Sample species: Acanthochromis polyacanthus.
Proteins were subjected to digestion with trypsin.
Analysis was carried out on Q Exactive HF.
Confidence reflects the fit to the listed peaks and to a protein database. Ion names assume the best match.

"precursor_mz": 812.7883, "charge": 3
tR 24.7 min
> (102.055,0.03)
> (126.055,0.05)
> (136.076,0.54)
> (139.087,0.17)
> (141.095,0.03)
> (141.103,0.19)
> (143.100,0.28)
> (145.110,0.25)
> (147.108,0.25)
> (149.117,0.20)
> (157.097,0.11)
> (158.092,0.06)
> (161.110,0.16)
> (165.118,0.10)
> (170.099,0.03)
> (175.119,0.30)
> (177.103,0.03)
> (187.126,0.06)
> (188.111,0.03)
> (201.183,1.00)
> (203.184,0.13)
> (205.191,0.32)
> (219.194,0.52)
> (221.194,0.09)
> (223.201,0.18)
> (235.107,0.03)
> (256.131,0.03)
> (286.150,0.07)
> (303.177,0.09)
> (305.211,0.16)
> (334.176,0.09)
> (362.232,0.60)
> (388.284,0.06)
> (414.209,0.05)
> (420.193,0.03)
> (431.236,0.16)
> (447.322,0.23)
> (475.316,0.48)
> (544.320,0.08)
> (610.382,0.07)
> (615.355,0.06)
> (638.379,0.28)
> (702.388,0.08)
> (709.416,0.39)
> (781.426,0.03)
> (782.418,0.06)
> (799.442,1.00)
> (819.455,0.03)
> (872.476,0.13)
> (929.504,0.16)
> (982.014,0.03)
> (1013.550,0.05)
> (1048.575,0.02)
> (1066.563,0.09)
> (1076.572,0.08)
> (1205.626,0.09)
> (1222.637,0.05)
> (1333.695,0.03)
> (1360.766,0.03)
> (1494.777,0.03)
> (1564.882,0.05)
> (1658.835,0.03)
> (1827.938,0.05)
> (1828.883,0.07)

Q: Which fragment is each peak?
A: 175.12: y1, 303.18: y2, 431.24: y3, 544.32: y4, 615.36: y5, 702.39: y6, 799.44: y7, 1360.77: y9, 1564.88: y11, 362.23: b1, 475.32: b2, 638.38: b3, 709.42: b4, 872.48: b5, 929.50: b6, 1076.57: b7, 1205.63: b8, 819.46: b9++, 158.09: y1-NH3, 286.15: y2-NH3, 414.21: y3-NH3, 781.43: y7-H2O, 782.42: y7-NH3, 447.32: a2, 610.38: a3, 1048.58: a7, 235.11: internal YA, 256.13: internal PSA, 102.06: E immonium, 136.08: Y immonium, 305.21: intact tag

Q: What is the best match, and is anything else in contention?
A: (itraq8)-GIYAYGFEK(itraq8)PSAIQQR - 0.99

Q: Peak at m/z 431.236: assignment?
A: m/z 431.236 represents y3, namely the last 3 residues (QQR), charge 1+.